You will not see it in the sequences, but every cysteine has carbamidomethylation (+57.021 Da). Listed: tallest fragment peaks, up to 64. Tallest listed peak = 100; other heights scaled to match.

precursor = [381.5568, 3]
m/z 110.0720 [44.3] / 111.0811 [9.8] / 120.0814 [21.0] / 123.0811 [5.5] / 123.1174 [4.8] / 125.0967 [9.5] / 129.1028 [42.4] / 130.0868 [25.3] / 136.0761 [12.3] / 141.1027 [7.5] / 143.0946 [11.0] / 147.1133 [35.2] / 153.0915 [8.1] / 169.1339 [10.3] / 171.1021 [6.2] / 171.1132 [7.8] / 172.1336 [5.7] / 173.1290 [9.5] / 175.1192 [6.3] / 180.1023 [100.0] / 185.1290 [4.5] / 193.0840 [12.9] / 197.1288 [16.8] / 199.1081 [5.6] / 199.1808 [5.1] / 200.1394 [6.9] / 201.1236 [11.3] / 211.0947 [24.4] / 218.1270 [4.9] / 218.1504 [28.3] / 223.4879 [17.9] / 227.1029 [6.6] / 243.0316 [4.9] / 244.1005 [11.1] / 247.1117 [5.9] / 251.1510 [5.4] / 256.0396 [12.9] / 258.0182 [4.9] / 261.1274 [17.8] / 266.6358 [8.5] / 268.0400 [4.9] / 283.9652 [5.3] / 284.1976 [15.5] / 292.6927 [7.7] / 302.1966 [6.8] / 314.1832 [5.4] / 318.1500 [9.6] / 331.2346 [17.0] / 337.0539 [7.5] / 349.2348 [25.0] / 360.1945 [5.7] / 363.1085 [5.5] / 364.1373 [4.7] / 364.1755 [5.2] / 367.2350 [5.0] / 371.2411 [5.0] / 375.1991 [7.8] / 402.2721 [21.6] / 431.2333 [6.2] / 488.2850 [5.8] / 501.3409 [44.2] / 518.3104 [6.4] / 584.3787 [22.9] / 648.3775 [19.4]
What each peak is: 147.11 -> y1+; 375.20 -> y3+; 488.29 -> y4+; 314.18 -> b2+; 129.10 -> y1-H2O+; 130.09 -> y1-NH3+
Candidate: K[GG]ALDLLNNK
Confidence: 0.90
Mods: a diglycine remnant of ubiquitin on K1
Molecular formula: C49H87N15O16
Calculated monoisotopic mass: 1141.6455 Da
Backbone bonds with an ion: 4 of 8
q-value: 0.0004
Observed mass: 1141.649 Da
Order taken from the database: K1-A2, L3-L5
Probable second peptide in the scan: LM[Oxidation]VALAK/2 at m/z 381.23, with 218.15 -> y2+; 261.13 -> b2+; 331.23 -> y3+; 360.19 -> b3+; 402.27 -> y4+; 431.23 -> b4+; 501.34 -> y5+; 648.38 -> y6+

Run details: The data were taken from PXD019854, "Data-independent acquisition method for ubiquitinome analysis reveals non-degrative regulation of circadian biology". The sample is from Homo sapiens. Experimental condition: strain: U2OS; material: cells; treatment: MG132 (proteasome inhibitor); dose: 10 µM; time: 4 h; medium: DMEM with 10% fetal bovine serum; extract: diGly (K-ε-GG) antibody enrichment; fraction: pool P1. The proteins underwent trypsin digestion. Fragmentation was carried out by HCD, with Q Exactive as the instrument.